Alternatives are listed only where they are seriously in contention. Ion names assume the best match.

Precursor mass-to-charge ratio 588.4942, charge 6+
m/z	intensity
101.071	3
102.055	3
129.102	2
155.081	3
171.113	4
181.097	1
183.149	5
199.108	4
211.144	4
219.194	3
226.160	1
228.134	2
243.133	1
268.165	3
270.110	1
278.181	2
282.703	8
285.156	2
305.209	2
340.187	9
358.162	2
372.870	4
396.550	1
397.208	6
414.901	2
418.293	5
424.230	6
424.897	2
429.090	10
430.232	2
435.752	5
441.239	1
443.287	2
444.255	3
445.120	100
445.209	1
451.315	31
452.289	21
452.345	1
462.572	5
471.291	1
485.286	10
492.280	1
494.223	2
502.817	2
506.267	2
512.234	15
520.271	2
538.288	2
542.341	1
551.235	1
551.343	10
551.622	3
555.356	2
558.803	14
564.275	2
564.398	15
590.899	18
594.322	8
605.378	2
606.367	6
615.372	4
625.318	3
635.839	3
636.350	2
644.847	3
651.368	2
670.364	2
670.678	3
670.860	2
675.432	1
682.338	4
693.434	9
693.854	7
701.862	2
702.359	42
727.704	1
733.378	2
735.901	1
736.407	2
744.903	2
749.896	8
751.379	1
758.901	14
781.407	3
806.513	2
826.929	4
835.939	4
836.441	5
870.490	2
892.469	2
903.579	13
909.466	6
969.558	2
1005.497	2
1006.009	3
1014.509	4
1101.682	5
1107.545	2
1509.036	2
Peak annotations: 451.315: y1 +K(itraq8), 226.160: y1^2, 564.398: y2 +L, 282.703: y2^2, 693.434: y3 +E, 806.513: y4 +L, 903.579: y5 +P, 452.289: y5^2, 502.817: y6^2 +T, 1101.682: y7 +P, 551.343: y7^2, 615.372: y8^2 +Q, 418.293: b1 +(itraq8)-I, 555.356: b2 +H, 278.181: b2^2, 870.490: b5 +ISD, 435.752: b5^2, 969.558: b6 +V, 485.286: b6^2, 558.803: b7^2 +M(ox), 594.322: b8^2 +A, 644.847: b9^2 +T, 702.359: b10^2 +D, 758.901: b11^2 +L, 835.939: b13^2 +PG, 892.469: b14^2 +L, 1014.509: b16^2 +ED, 675.432: y3-H2O, 443.287: y5-H2O^2, 542.341: y7-H2O^2, 606.367: y8-H2O^2, 635.839: b9-H2O^2, 749.896: b11-H2O^2, 826.929: b13-H2O^2, 1005.497: b16-H2O^2, 155.081: int PG, 171.113: int GL, 181.097: int PT-H2O, 183.149: int LP-CO, 199.108: int PT, 211.144: int LP, 228.134: int VQ, 243.133: int LE, 268.165: int LPG, 285.156: int GVQ, 340.187: int PLE, 358.162: int LED, 397.208: int PGLE, 441.239: int TPLE, 512.234: int PGLED, 538.288: int PTPLE, 625.318: int PGLEDL, 651.368: int PTPLEL, 101.071: imm. Q, 102.055: imm. E, 305.209: whole tag, 636.350: b9-H2O^2+i, 836.441: b13^2+i, 1006.009: b16-H2O^2+i
Peptide candidates:
- (itraq8)-IHISDVM(ox)ATDLPGLEDLGVQPTPLELK(itraq8) (prob. 99%)
Calculated mass: 3524.9261 Da; Error: -1.3 ppm; Intensity explained: 61%; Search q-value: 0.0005; Precursor neutral mass: 3524.922 Da

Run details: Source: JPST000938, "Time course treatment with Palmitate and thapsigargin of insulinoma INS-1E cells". Organism of origin: Rattus rattus. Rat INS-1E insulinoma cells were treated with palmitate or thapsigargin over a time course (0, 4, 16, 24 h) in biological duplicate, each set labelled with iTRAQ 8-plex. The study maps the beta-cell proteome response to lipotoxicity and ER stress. Recorded for this sample: material: INS-1E insulinoma cells; strain: INS-1E. Protease used: trypsin. Mass spectrometer: LTQ Orbitrap Velos. Fragmentation method: HCD.